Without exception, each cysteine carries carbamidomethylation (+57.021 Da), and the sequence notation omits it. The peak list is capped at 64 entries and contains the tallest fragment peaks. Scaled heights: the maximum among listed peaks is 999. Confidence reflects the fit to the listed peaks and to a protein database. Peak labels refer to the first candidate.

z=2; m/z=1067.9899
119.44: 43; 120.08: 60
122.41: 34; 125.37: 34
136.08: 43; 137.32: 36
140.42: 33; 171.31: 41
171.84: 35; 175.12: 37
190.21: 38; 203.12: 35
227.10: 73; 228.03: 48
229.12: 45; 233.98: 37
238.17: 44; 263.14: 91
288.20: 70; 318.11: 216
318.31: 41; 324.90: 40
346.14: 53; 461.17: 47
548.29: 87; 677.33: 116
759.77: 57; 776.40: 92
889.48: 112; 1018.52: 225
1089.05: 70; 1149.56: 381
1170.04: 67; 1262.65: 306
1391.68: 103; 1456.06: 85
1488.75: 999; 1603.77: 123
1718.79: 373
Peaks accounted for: y1 = 175.12, internal PE = 227.10, internal VE = 229.12, y2 = 288.20, b3 = 318.11, internal DMV = 346.14, internal DMVD = 461.17, y4 = 548.29, y5 = 677.33, y6 = 776.40, y7 = 889.48, y8 = 1018.52, y9 = 1149.56, y10 = 1262.65, y11 = 1391.68, y12 = 1488.75, y13 = 1603.77, y14 = 1718.79
Matches:
- ADMVDDPELMELVEMEIR - high
Modifications: none
Molecular formula: C89H147N21O33S3
Monoisotopic mass: 2133.9632 Da
Error: +0.9 ppm
Matched intensity: 77%
Neutral mass: 2133.965 Da

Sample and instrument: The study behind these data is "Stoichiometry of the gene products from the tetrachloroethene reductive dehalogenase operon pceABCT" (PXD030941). The proteins were cleaved with trypsin. The mass spectrometer was Orbitrap Exploris 480.